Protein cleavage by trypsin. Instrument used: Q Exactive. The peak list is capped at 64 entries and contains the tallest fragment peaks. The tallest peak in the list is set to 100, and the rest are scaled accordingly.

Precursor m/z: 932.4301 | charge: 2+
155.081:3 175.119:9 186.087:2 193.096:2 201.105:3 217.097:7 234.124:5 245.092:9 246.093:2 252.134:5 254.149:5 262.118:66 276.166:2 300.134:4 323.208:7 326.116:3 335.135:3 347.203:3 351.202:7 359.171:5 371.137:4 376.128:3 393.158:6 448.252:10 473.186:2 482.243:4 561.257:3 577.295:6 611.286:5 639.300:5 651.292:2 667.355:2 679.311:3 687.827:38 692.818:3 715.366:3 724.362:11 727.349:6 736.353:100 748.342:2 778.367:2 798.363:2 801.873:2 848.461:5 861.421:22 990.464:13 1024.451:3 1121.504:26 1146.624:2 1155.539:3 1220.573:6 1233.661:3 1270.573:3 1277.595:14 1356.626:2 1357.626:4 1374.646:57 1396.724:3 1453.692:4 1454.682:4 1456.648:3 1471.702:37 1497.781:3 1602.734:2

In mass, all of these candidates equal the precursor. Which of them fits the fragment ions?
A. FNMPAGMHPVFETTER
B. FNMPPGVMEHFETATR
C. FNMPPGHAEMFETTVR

B = FNMPPGVMEHFETATR. Series b and y, matched ions: 10 for A, 21 for B and 12 for C.

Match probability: 0.99
Annotated peaks: internal PG 155.081, y1 175.119, a2 234.124, b2-17 245.092, internal NM 246.093, internal PPG 252.134, internal PGV 254.149, b2 262.118, y2 276.166, y3 347.203, internal PPGV 351.202, b3-17 376.128, b3 393.158, y4 448.252, b4-17 473.186, internal PPGVM 482.243, y9^2+ 561.257, y5 577.295, internal PPGVME 611.286, y11^2+ 639.300, internal PGVMEH 651.292, y12-17^2+ 679.311, y12^2+ 687.827, y6 724.362, y13-18^2+ 727.349, y13^2+ 736.353, y14^2+ 801.873, y7 861.421, y8 990.464, y9 1121.504, y10 1220.573, y11 1277.595, y12-18 1356.626, y12-17 1357.626, y12 1374.646, y13-18 1453.692, y13-17 1454.682, y13 1471.702, y14 1602.734